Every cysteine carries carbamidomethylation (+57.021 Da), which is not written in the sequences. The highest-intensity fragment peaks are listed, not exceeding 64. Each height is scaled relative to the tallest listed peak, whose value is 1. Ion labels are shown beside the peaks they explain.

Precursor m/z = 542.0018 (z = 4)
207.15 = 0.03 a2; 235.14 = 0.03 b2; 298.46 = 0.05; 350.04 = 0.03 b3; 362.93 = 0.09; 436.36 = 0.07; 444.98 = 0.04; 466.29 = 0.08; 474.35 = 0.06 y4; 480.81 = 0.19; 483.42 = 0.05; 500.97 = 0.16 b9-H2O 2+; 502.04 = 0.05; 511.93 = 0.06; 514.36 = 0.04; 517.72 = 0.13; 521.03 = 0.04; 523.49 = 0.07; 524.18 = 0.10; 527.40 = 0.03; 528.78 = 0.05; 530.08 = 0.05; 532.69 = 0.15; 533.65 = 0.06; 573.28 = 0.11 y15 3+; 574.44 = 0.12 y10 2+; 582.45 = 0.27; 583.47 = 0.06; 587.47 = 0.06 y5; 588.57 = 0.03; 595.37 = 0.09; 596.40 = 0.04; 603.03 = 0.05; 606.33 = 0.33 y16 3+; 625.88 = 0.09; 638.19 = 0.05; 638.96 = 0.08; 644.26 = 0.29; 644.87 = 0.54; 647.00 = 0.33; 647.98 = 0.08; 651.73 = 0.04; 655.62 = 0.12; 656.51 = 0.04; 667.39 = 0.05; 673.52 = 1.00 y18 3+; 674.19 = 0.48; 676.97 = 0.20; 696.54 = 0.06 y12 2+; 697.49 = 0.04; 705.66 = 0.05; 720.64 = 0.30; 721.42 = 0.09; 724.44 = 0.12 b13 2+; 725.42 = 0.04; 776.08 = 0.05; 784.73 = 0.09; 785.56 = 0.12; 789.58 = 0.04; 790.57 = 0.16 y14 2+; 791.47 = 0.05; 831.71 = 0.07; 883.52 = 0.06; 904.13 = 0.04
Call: FSDVHGMDEAKDDMIDIVK
Match confidence: 99%
Calculated mass: 2163.9817 Da
Precursor error: -1.6 ppm
Matched intensity: 30%
Bonds covered: 10 of 18
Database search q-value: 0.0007
Protein's organism: Magallana gigas
Measured neutral mass: 2163.978 Da
Stretches of unproven order: G6-M7, D8-E9, A10-D13, D16-K19

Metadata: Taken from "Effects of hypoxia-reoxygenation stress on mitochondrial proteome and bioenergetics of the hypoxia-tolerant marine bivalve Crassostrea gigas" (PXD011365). The sample was sourced from Magallana gigas. Sample conditions: material: gill mitochondria; extract: phosphoprotein-enriched mitochondrial proteins. Proteolysis was carried out with trypsin. Low-resolution MS/MS; allow 0.5 m/z on fragment masses.